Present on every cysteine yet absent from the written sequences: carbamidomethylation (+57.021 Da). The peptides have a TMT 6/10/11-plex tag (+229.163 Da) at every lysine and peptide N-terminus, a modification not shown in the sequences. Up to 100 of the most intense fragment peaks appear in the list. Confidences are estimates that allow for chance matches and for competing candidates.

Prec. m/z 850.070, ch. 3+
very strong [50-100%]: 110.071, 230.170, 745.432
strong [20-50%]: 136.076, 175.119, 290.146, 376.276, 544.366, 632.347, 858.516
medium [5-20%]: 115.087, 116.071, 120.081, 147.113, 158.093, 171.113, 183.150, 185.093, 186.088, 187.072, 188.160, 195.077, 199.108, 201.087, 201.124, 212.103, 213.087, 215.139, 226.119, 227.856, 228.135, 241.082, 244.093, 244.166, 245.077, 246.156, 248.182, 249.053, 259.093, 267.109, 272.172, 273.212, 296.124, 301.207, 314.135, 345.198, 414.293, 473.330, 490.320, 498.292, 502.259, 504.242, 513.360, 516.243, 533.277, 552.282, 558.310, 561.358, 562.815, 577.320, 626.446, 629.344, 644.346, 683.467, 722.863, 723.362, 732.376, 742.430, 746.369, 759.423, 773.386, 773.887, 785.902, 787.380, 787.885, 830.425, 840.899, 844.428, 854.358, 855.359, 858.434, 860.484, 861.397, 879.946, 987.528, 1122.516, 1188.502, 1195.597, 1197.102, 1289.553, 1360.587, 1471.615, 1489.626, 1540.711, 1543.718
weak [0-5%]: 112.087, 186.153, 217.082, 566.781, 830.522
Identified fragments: H immonium = 110.07, cleaved tag = 230.17, b5 = 745.43, y1 = 175.12, b6 = 858.52, b4 = 632.35, y12-CH4SO = 1360.59, y6 = 746.37, b3 = 533.28, y7 = 861.40, b7++ = 498.29, y13-CH4SO = 1489.63, y2 = 246.16, y11-CH4SO = 1289.55, b8++ = 562.82, y1-NH3 = 158.09, b1 = 345.20, y10-CH4SO = 1188.50, y4 = 504.24, a6 = 830.52, R-NH3 immonium = 112.09
First choice: DSTVLIHEATM(+15.99)EDDLEEEAR
Reliability: 99%
Lower-ranked matches: none
PTMs: oxidation on M11
Formula: C102[13C]4H171N26[15N]O43S
Calculated mass: 2547.1849 Da
Share of listed intensity explained: 42%
Cleavages seen: 12 of 19
Protein: Ribonuclease Z, mitochondrial (RNaseZ, Q8MKW7)
Protein positions: 646-665
Neutral mass: 2547.188 Da
Residues whose order the peaks leave open: S2-T3, A9-D13, L15-E16

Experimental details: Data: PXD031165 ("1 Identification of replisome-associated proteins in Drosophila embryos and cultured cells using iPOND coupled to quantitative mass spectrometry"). Sampled organism(s): Drosophila melanogaster. The sample: extract: iPOND streptavidin pull-down of EdU-labelled nascent chromatin; multiplexed conditions: EdU pulse and thymidine chase replicates. enzyme=trypsin. Peptide fragmentation: HCD.